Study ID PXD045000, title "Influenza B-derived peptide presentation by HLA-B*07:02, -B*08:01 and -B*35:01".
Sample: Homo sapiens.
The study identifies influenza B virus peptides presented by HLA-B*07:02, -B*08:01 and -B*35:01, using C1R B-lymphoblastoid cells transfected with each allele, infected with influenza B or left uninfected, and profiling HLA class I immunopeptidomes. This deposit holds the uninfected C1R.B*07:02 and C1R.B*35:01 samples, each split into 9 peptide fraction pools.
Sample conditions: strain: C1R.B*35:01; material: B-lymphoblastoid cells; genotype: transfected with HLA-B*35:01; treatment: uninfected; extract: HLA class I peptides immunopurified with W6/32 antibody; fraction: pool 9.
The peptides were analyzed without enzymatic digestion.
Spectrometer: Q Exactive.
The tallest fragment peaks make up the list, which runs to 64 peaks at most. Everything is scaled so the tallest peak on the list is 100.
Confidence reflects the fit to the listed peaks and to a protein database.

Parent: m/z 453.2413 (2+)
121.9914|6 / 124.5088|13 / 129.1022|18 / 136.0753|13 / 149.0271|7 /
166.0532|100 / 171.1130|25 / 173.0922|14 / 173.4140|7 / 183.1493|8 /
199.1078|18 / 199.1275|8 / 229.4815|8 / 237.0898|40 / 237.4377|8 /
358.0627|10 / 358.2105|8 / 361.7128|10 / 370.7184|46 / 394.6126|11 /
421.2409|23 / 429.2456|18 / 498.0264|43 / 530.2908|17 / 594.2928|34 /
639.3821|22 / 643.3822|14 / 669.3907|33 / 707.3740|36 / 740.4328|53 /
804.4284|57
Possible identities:
#1 TPLKSAAAM[Oxidation]	confident, 99%
Modified residues: oxidation on M9
Formula: C38H68N10O13S
Bond coverage: 5 of 8
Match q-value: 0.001
Protein match: DNA-binding protein RFX5 (RFX5, P48382)
Residues: 482-490
Residues whose order the peaks leave open: K4-A7
Fragment ions: 166.0532 -> y1+, 237.0898 -> y2+, 594.2928 -> y6+, 707.3740 -> y7+, 804.4284 -> y8+, 199.1078 -> b2+, 669.3907 -> b7+, 740.4328 -> b8+, 370.7184 -> b8++, 173.0922 -> y2-CH4SO+, 530.2908 -> y6-CH4SO+, 361.7128 -> b8-H2O++, 171.1130 -> a2+, 421.2409 -> precursor-CH4SO++, 358.2105 -> int(KSAA)